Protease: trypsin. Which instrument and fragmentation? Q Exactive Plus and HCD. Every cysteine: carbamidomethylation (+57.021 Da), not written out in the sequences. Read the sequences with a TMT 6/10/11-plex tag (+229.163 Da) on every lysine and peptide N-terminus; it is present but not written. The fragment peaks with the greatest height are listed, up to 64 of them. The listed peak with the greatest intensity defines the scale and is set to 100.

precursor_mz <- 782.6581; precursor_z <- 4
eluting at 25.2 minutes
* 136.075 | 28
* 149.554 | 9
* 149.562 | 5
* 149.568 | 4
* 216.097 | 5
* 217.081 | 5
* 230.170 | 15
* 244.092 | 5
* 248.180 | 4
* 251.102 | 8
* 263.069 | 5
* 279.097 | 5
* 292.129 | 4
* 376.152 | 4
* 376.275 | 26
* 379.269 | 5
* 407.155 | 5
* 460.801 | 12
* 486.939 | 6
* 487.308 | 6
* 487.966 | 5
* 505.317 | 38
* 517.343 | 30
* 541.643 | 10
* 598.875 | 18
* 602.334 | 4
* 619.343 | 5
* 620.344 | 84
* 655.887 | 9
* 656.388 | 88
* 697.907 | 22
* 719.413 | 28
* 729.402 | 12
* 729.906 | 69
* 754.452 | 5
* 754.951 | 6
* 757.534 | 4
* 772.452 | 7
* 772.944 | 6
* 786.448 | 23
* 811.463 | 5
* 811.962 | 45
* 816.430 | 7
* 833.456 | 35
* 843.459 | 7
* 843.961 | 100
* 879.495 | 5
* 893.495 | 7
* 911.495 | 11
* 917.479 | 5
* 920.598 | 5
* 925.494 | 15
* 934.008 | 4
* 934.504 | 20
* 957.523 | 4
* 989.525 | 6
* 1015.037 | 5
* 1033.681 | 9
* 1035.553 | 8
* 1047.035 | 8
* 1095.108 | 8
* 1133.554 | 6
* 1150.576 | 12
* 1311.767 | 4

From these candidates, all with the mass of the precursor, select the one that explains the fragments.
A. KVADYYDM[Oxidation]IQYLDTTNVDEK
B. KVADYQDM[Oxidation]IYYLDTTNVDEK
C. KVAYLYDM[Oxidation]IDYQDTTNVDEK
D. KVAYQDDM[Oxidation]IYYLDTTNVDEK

It's C: KVAYLYDM[Oxidation]IDYQDTTNVDEK. b and y ions with a match: 12 for A, 12 for B, 23 for C and 14 for D.

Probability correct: 0.99
Fragment matches: {"376.275": "y1", "505.317": "y2", "620.344": "y3", "719.413": "y4", "833.456": "y5", "934.504": "y6", "1035.553": "y7", "1150.576": "y8", "757.534": "b3", "379.269": "b3²⁺", "920.598": "b4", "460.801": "b4²⁺", "1033.681": "b5", "517.343": "b5²⁺", "598.875": "b6²⁺", "1311.767": "b7", "656.388": "b7²⁺", "729.906": "b8²⁺", "786.448": "b9²⁺", "843.961": "b10²⁺", "925.494": "b11²⁺", "989.525": "b12²⁺", "1047.035": "b13²⁺", "487.308": "y2-H2O", "602.334": "y3-H2O", "816.430": "y5-NH3", "917.479": "y6-NH3", "1133.554": "y8-NH3", "216.097": "internal TN", "217.081": "internal DT", "244.092": "internal QD", "251.102": "internal YD-CO", "263.069": "internal DM[Oxidation]", "279.097": "internal YD", "292.129": "internal YQ", "376.152": "internal DM[Oxidation]I", "407.155": "internal DYQ", "136.075": "Imm-Y", "230.170": "tag ion"}